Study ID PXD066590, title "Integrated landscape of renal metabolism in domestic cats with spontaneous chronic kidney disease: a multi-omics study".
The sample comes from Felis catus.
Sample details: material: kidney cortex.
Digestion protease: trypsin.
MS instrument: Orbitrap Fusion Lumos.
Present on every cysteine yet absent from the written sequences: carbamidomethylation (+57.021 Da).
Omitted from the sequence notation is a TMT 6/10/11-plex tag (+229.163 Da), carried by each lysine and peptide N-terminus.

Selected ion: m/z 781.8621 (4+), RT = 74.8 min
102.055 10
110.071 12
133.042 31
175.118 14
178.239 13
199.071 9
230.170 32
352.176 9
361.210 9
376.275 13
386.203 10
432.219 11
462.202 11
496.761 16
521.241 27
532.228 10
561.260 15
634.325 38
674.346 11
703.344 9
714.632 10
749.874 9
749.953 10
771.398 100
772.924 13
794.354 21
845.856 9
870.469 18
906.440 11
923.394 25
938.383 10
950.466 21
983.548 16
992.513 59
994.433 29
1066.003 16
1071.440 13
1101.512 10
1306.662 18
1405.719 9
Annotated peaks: 175.118 [y1 +R], 432.219 [y3 +QE], 561.260 [y4 +E], 674.346 [y5 +L], 771.398 [y6 +P], 386.203 [y6 2+], 870.469 [y7 +V], 983.548 [y8 +L], 1306.662 [y11 +GHE], 950.466 [y16 2+], 1066.003 [y18 2+ +CA], 1101.512 [y19 2+ +A], 361.210 [b1 +M], 521.241 [b2 +C], 634.325 [b3 +L], 794.354 [b4 +C], 923.394 [b5 +E], 994.433 [b6 +A], 845.856 [b12 2+], 938.383 [b14 2+ +QG], 1071.440 [b16 2+ +HE], 714.632 [b16 3+], 906.440 [y15-NH3 2+], 102.055 [imm(E)], 110.071 [imm(H)], 133.042 [imm(C(cam))], 230.170 [tag ion]
Candidates, best first:
* MCLCEACAAQEHQGHELVPLEQER	99%
Modified residues: only the fixed ones; Error: -0.1 ppm; Share of listed intensity explained: 74%; Bonds covered: 17 of 23